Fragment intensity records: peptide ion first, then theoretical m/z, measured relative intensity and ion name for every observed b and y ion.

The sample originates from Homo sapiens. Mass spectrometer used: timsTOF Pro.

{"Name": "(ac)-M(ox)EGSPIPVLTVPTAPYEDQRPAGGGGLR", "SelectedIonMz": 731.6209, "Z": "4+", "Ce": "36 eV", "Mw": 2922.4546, "ions": [[736.866,100,"y14++"],[869.407,70,"b8"],[871.434,42,"y17++"],[971.492,35,"y19++"],[1083.539,42,"b10"]]}

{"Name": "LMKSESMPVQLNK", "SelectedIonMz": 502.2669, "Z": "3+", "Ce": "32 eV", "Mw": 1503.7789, "ions": [[460.259,34,"b4"],[502.298,44,"y4"],[589.301,56,"b5"],[601.367,57,"y5"],[676.333,77,"b6"],[696.355,100,"y12++"],[698.420,53,"y6"],[807.374,27,"b7"]]}

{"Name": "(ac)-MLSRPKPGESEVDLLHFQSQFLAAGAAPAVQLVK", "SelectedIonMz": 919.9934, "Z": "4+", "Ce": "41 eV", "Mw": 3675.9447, "ions": [[359.265,79,"y3"],[413.263,66,"y8++"],[487.324,53,"y4"],[512.811,63,"y11++"],[530.276,63,"b4"],[627.811,37,"b11++"],[734.859,73,"b13++"],[754.482,93,"y7"],[755.423,52,"b6"],[825.519,42,"y8"],[896.556,21,"y9"],[909.497,92,"b8"],[916.472,78,"b16++"],[953.578,49,"y10"],[1054.036,58,"b18++"],[1095.652,50,"y12"],[1235.115,9,"b21++"],[1462.242,100,"b27++"],[1695.912,29,"y32++"]]}

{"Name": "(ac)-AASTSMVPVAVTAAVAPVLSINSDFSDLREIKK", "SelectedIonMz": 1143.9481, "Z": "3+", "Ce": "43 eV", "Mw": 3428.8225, "ions": [[373.172,49,"b4"],[460.204,68,"b5"],[591.244,60,"b6"],[690.313,48,"b7"],[886.434,30,"b9"],[1016.557,100,"y18++"],[1101.610,51,"y20++"],[1187.652,47,"y22++"],[1370.766,15,"y26++"],[1420.300,38,"y27++"]]}

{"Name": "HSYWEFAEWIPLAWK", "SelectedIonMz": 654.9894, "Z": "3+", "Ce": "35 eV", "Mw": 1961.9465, "ions": [[333.192,24,"y2"],[517.313,93,"y4"],[574.241,60,"b4"],[614.366,100,"y5"],[618.759,76,"b9++"],[675.301,43,"b10++"],[703.283,77,"b5"],[727.450,49,"y6"],[850.352,83,"b6"],[913.529,21,"y7"],[921.389,69,"b7"],[1050.432,20,"b8"],[1113.609,33,"y9"],[1236.511,18,"b9"]]}

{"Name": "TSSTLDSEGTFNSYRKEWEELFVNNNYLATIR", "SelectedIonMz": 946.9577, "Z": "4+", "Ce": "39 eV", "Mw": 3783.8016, "ions": [[389.251,90,"y3"],[460.288,48,"y4"],[482.764,100,"y8++"],[573.372,65,"y5"],[589.320,98,"y10++"],[605.278,34,"b6"],[736.435,47,"y6"],[850.478,39,"y7"],[1304.596,34,"b22++"],[1354.130,7,"b23++"],[1411.151,45,"b24++"],[1590.773,7,"y26++"]]}

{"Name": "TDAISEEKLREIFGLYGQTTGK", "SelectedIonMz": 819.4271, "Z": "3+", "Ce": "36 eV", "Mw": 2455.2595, "ions": [[288.119,85,"b3"],[434.232,100,"y8++"],[488.235,33,"b5"],[591.310,28,"y6"],[855.981,42,"y15++"],[920.502,78,"y16++"],[924.479,35,"y9"],[985.023,50,"y17++"],[1028.539,70,"y18++"],[1076.550,70,"b19++"],[1085.081,52,"y19++"],[1272.643,28,"b11"]]}